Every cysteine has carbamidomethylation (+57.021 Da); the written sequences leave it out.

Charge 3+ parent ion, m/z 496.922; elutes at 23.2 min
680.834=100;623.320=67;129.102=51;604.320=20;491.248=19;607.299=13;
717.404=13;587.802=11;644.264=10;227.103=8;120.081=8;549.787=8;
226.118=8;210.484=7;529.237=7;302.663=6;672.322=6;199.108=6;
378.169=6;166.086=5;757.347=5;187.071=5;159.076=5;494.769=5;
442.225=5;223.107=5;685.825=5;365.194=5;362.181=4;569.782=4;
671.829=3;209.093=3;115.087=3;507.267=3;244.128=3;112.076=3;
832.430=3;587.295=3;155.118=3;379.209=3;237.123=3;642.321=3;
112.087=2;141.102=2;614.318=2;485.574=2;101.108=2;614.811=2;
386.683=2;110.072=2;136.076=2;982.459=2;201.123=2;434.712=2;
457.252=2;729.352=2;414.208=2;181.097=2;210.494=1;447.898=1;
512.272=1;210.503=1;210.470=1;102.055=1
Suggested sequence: KDAGERDLPQRGF
Est. probability: 99%
Mods: none
Elemental formula: C63H101N21O21
Theoretical neutral mass: 1487.7481 Da
Matched intensity: 67%
Bonds covered: 11 of 12
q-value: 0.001
Precursor neutral mass: 1487.744 Da
Order not shown by the fragments: G4-E5
Peak labels:
- y_1, 166.086
- y_2, 223.107
- y_3, 379.209
- y_4, 507.267
- y_5, 604.320
- y_5^2+, 302.663
- y_6, 717.404
- y_7, 832.430
- y_8^2+, 494.769
- y_10^2+, 587.802
- y_11^2+, 623.320
- y_12^2+, 680.834
- b_2, 244.128
- b_7^2+, 386.683
- y_3-17, 362.181
- y_5-17, 587.295
- y_11-18^2+, 614.318
- y_11-17^2+, 614.811
- y_12-18^2+, 671.829
- y_12-17^2+, 672.322
- b_2-18, 226.118
- b_2-17, 227.103
- b_7-17^2+, 378.169
- b_8-17^2+, 434.712
- a_1, 101.108
- precursor-17^3+, 491.248
- int(DA-28), 159.076
- int(DA), 187.071
- int(AGER), 414.208
- imm E, 102.055
- imm R-17, 112.087
- imm F, 120.081

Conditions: organism=Macrostomum lignano. Proteolytic enzyme: chymotrypsin. The fragmentation method was HCD, and the measurements were made on Q Exactive.